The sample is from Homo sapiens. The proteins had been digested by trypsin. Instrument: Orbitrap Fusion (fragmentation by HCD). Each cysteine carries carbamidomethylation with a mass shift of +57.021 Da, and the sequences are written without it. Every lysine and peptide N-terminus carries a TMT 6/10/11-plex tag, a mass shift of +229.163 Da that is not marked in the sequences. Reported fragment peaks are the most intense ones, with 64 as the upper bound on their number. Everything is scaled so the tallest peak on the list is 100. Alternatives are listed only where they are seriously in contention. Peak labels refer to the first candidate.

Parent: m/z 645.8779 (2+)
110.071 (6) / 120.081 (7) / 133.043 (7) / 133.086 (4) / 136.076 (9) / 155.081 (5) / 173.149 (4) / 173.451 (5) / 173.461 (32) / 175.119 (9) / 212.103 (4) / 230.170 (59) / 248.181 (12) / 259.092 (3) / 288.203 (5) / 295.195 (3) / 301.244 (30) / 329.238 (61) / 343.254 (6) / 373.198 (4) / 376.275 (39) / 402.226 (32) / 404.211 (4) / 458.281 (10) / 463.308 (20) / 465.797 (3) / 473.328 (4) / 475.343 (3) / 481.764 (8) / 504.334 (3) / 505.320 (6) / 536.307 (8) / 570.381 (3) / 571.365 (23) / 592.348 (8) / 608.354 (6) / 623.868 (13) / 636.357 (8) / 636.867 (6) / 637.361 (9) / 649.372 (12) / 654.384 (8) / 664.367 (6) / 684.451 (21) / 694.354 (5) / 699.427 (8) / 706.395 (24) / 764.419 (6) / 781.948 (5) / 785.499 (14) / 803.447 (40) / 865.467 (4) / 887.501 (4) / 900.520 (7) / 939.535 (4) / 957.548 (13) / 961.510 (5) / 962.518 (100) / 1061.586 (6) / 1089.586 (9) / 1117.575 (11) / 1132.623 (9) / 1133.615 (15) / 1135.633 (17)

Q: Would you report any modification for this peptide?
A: No reportable modification.

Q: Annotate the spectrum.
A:
962.518: y6
329.238: b1
230.170: tag ion
376.275: y1
301.244: a1
637.361: precursor-NH3²⁺
636.357: y3
481.764: y6²⁺
636.867: precursor-H2O²⁺
764.419: y4
505.320: y2
865.467: y5

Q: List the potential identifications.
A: VPTQMEK (0.99)